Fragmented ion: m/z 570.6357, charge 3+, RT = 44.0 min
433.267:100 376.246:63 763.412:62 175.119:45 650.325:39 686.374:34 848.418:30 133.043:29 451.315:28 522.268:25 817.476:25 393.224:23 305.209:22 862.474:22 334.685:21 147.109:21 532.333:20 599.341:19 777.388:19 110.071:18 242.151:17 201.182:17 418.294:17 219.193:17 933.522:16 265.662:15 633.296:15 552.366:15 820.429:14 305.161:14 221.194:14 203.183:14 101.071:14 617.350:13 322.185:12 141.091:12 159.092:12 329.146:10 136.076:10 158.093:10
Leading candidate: [+304.2054]-AGPSC[+57.0215]AVLQEAFR, 99%
PTMs: an iTRAQ 8-plex tag on the N-terminus and carbamidomethylation on C5
Chemical formula: C67[13C]7H120N21[15N]O22S
Precursor mass error: -1.2 ppm
Intensity explained: 65%
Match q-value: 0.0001
Protein's organism: Capra hircus
Precursor neutral mass: 1708.885 Da
Order not fixed by the main ion series: P3-S4
Peak assignments:
y1: 175.12
y2: 322.19
y3: 393.22
y4: 522.27
y5: 650.33
y6: 763.41
y7: 862.47
y8: 933.52
b1: 376.25
b2: 433.27
b4: 617.35
b5: 777.39
b6: 848.42
y1-17: 158.09
y2-17: 305.16
y5-17: 633.30
b4-18: 599.34
a6: 820.43
int. LQ: 242.15
int. QEA: 329.15
imm. Q: 101.07
imm. C(cam): 133.04

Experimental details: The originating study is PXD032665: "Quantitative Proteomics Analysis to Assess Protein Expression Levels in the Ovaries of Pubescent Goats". Taxonomy: Capra hircus. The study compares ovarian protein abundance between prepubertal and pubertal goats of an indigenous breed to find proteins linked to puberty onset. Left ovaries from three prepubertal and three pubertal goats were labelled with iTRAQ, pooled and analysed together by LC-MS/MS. Conditions of this sample: strain: Anhui white goat; material: ovary; itraq mix: prepubertal and pubertal ovaries. Protease used: trypsin. Note that the instrument was Q Exactive HF.